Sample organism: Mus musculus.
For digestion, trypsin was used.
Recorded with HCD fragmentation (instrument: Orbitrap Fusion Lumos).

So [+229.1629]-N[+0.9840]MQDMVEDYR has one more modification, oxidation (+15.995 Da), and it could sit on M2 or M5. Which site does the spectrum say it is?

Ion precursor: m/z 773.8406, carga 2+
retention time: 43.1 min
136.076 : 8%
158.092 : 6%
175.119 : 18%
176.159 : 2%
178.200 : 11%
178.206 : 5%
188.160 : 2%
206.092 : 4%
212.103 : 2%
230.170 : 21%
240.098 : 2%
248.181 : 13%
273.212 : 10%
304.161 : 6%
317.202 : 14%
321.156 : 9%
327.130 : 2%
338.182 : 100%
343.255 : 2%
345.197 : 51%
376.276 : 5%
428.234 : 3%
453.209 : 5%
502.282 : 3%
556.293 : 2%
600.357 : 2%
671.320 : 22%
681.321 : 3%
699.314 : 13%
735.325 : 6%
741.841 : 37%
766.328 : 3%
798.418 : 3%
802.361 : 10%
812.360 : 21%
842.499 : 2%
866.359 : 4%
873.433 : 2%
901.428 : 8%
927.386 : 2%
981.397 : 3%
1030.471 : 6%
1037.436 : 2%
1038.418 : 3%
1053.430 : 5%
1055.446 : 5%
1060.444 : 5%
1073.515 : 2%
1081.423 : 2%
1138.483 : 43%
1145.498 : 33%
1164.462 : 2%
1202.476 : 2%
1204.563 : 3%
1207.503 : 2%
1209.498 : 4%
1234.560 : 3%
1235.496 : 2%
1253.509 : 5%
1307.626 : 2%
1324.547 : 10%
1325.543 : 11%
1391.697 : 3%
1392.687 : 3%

Site = M2; peptide = [+229.1629]-N[+0.9840]M[+15.9949]QDMVEDYR. When tested against b4 at 735.325, y6 at 812.360 and y8 at 1055.446, the placement at M2 holds and the placement at M5 does not.

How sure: high, 99%
Fragment ions: Imm-Y (136.08); y1-NH3 (158.09); y1 (175.12); cleaved tag (230.17); a1 (317.20); y2-NH3 (321.16); y2 (338.18); b1 (345.20); b2-CH4SO (428.23); y3 (453.21); b3-CH4SO (556.29); b4-CH4SO (671.32); y5 (681.32); b4 (735.33); p-CH4SO++ (741.84); b5-CH4SO (802.36); y6 (812.36); b5 (866.36); b6-CH4SO (901.43); y7 (927.39); b7-CH4SO (1030.47); y8-H2O (1037.44); y8-NH3 (1038.42); y8 (1055.45); y9-CH4SO (1138.48); b8-CH4SO (1145.50); y9 (1202.48); b8 (1209.50)